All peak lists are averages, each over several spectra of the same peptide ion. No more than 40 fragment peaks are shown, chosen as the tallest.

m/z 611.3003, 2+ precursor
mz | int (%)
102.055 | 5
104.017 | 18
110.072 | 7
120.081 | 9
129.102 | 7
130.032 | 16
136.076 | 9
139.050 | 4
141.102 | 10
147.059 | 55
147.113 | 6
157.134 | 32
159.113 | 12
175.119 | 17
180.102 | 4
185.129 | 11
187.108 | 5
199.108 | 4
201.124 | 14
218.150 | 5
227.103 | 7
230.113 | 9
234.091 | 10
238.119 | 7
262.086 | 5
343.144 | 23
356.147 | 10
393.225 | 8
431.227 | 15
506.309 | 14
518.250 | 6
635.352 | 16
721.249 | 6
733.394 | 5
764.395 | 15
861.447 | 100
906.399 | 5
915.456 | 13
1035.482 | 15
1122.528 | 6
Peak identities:
imm(E): 102.055
imm(F): 120.081
int IA-CO: 157.134
a2+: 159.113
y1+: 175.119
int IA: 185.129
b2+: 187.108
int PE-CO: 199.108
int PE: 227.103
int SC(+71.04)-CO: 234.091
int SC(+71.04): 262.086
b3-H2O+: 343.144
int PEE: 356.147
y3+: 393.225
y7++: 431.227
y4+: 506.309
y8++: 518.250
y5+: 635.352
y6+: 764.395
y7+: 861.447
y9+: 1122.528
Peptide: VSC(+71.04)PEEIAFR
Posterior probability: 0.99
Modified residues: propionamide on C3
Elemental formula: C53H84N14O17S
Calculated monoisotopic mass: 1220.5860 Da
Explained intensity: 61%
Source protein: Glucose-1-phosphate thymidylyltransferase 1 (rfbA, P37744)
Protein positions: 251-260

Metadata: Material from Escherichia coli was analysed. Fragmentation type: HCD.